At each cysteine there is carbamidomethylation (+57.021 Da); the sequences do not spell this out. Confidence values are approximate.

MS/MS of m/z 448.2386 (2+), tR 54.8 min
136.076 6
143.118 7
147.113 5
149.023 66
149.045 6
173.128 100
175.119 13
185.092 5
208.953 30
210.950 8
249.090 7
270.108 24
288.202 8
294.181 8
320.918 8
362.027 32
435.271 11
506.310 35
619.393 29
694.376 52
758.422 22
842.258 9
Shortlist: {"M[Oxidation]ELAFLR": "99%"}
Mods: oxidation on M1
Elemental formula: C40H66N10O11S
Calculated mass: 894.4633 Da
Explained intensity: 21%
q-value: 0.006
Protein: Myomesin-3 (Myom3, A2ABU4)
Protein positions: 111-117
Measured neutral mass: 894.463 Da
Order not shown by the fragments: M1-E2
Annotation:
136.076 6 unassigned
143.118 7 unassigned
147.113 5 unassigned
149.023 66 unassigned
149.045 6 unassigned
173.128 100 unassigned
175.119 13 y1
185.092 5 unassigned
208.953 30 unassigned
210.950 8 unassigned
249.090 7 a2
270.108 24 unassigned
288.202 8 y2
294.181 8 unassigned
320.918 8 unassigned
362.027 32 unassigned
435.271 11 y3
506.310 35 y4
619.393 29 y5
694.376 52 unassigned
758.422 22 unassigned
842.258 9 unassigned

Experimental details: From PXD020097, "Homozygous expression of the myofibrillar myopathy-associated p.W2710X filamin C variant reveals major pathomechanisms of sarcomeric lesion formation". Source organism: Mus musculus. Recorded for this sample: material: soleus muscle fiber sarcoplasm, laser-microdissected; extract: tryptic digest. Digestion protease: trypsin. Instrument of acquisition: Q Exactive.